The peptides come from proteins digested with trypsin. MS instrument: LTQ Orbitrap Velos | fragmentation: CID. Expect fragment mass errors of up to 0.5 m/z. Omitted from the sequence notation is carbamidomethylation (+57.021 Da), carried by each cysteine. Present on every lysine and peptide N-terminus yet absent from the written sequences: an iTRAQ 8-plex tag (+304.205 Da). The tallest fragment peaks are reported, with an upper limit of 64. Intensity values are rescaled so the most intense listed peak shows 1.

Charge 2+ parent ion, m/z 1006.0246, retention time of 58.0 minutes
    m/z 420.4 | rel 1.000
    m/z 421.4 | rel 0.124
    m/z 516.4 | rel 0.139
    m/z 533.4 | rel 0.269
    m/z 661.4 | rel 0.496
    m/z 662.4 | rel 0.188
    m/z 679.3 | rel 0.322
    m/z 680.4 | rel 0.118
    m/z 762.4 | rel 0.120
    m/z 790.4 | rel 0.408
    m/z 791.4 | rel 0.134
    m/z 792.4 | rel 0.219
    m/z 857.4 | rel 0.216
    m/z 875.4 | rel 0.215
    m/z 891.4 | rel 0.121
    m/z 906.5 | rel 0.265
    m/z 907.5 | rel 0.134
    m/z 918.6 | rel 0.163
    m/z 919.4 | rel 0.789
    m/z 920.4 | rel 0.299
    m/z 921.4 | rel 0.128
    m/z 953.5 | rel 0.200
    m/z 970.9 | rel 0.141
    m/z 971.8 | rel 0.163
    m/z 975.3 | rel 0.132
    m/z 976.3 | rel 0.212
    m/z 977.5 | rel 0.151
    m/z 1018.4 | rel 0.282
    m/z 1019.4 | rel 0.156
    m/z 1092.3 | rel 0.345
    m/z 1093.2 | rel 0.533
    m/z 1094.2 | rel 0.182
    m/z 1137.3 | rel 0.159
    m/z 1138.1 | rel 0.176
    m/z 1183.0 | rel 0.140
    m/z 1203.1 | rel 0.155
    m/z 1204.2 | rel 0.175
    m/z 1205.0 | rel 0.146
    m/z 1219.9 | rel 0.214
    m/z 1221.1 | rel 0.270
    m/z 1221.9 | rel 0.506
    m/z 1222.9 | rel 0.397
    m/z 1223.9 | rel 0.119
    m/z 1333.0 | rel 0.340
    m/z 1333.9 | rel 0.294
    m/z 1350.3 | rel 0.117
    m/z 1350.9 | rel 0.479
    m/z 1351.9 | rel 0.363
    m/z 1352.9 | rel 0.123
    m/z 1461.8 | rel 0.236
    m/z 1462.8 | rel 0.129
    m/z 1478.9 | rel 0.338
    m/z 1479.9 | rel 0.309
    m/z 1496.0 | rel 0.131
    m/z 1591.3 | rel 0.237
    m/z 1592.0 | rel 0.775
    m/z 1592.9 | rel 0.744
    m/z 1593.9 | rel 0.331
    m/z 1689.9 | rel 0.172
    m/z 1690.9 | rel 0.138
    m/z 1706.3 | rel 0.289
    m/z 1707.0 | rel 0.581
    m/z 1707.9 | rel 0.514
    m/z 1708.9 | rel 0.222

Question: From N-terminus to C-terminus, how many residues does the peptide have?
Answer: 14 amino acid residues.

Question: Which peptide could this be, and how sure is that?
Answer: DLQEEVSNLYNNIR
Estimated confidence: high, 99%
Runners-up: none found

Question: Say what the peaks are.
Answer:
420.4	b_1
421.4	b_1 isotope
516.4	y_4
533.4	b_2
661.4	b_3
662.4	b_3 isotope
679.3	y_5
680.4	y_5 isotope
762.4	a_4
790.4	b_4
791.4	b_4 isotope
792.4	y_6
906.5	y_7
907.5	y_7 isotope
919.4	b_5
920.4	b_5 isotope
1018.4	b_6
1019.4	b_6 isotope
1219.9	b_8
1221.9	y_10
1222.9	y_10 isotope
1333.0	b_9
1333.9	b_9 isotope
1350.9	y_11
1351.9	y_11 isotope
1461.8	y_12-NH3
1462.8	y_12-NH3 isotope
1478.9	y_12
1479.9	y_12 isotope
1496.0	b_10
1592.0	y_13
1592.9	y_13 isotope

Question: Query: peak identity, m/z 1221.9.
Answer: Peak at m/z 1221.9, assigned y_10: the last 10 residues (EVSNLYNNIR), charge 1+.

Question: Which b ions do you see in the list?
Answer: b1, b2, b3, b4, b5, b6, b8, b9 and b10.

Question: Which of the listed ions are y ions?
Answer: y4, y5, y6, y7, y10, y11, y12 and y13.

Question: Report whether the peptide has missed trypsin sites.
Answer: No.